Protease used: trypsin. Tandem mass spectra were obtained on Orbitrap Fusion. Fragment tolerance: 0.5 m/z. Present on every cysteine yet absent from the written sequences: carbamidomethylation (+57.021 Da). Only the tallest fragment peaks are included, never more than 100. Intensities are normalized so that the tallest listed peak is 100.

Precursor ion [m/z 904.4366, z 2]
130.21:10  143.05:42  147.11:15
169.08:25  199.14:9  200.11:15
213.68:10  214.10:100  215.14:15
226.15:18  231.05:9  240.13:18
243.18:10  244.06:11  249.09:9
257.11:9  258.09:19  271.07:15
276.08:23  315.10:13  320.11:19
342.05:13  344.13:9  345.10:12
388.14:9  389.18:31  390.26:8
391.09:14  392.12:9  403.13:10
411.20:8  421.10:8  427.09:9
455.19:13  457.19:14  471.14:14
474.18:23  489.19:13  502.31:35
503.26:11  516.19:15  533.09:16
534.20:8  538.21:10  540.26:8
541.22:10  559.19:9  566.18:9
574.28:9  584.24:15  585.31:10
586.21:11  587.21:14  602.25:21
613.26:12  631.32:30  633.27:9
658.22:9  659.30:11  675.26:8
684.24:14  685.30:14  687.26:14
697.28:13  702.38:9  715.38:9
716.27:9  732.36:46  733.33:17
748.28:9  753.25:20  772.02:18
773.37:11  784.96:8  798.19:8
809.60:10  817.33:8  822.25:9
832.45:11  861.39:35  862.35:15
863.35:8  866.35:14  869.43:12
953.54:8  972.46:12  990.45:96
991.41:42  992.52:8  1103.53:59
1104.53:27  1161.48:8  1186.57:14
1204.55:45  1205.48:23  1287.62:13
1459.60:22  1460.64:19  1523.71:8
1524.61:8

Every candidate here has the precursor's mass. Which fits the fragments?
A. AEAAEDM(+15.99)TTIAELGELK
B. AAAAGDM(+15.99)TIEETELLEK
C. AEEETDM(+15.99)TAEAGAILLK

Candidate B: AAAAGDM(+15.99)TIEETELLEK. Ion types: b and y; matched: 6 for A, 16 for B and 4 for C.

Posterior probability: 99%
Peak assignments:
- 147.11: y1
- 276.08: y2
- 389.18: y3
- 502.31: y4
- 631.32: y5
- 732.36: y6
- 861.39: y7
- 990.45: y8
- 1103.53: y9
- 1204.55: y10
- 1523.71: y13
- 798.19: y14^2
- 143.05: b2
- 214.10: b3
- 342.05: b5
- 457.19: b6
- 258.09: y2-H2O
- 613.26: y5-H2O
- 715.38: y6-NH3
- 972.46: y8-H2O
- 1186.57: y10-H2O
- 586.21: b7-H2O
- 687.26: b8-H2O
- 257.11: a4
- 390.26: y3 M+1
- 503.26: y4 M+1
- 733.33: y6 M+1
- 862.35: y7 M+1
- 991.41: y8 M+1
- 1104.53: y9 M+1
- 1205.48: y10 M+1
- 1524.61: y13 M+1